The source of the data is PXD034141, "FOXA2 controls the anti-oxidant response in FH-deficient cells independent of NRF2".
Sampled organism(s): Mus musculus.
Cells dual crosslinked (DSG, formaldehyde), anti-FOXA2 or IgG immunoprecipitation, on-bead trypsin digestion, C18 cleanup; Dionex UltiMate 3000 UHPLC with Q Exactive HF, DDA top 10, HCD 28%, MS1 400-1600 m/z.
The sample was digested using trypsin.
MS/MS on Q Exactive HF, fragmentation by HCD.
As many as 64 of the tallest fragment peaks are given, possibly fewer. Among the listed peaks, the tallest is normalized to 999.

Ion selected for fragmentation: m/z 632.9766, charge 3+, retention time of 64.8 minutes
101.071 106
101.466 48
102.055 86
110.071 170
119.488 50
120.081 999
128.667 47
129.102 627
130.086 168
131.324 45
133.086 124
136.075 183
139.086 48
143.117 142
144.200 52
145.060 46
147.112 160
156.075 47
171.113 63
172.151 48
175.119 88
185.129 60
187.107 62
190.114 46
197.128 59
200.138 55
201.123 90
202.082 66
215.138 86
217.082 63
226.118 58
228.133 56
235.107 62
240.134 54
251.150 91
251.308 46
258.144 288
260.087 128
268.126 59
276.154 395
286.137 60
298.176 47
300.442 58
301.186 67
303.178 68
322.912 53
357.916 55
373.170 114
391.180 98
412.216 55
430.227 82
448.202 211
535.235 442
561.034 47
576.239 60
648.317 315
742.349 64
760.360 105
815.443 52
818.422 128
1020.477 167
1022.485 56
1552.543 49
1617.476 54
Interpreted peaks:
- imm. F, 120.081
- y1-H2O, 129.102
- y5, 535.235
- y2, 276.154
- y6, 648.317
- y2-H2O, 258.144
- y4, 448.202
- y1-NH3, 130.086
- y10, 1020.477
- y1, 147.112
- internal AV-CO, 143.117
- internal SDG, 260.087
- y8, 818.422
- y3-H2O, 373.170
- b9-H2O, 760.360
- y3, 391.180
- internal LS, 201.123
- internal TL, 215.138
- imm. E, 102.055
- b3, 202.082
- internal AV, 171.113
- internal VS, 187.107
- internal SF, 235.107
- b7-H2O, 576.239
- internal DGL, 286.137
- internal LA, 185.129
- internal TL-H2O, 197.128
- internal GS, 145.060
Proposed sequence: GGSFSGTLAVSDGLLSGN[Deamidated]EK
Probability: 90%
Lower-ranked matches: none
Mods: deamidation on N18
Chemical formula: C80H129N21O32
Monoisotopic mass: 1895.9113 Da
Intensity explained: 69%
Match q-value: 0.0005
Protein: Keratin, type I cytoskeletal 19 (Krt19, P19001)
Residues: 65-84
Residues the ladder does not order: G1-S3, F4-V10, S11-D12, G13-L14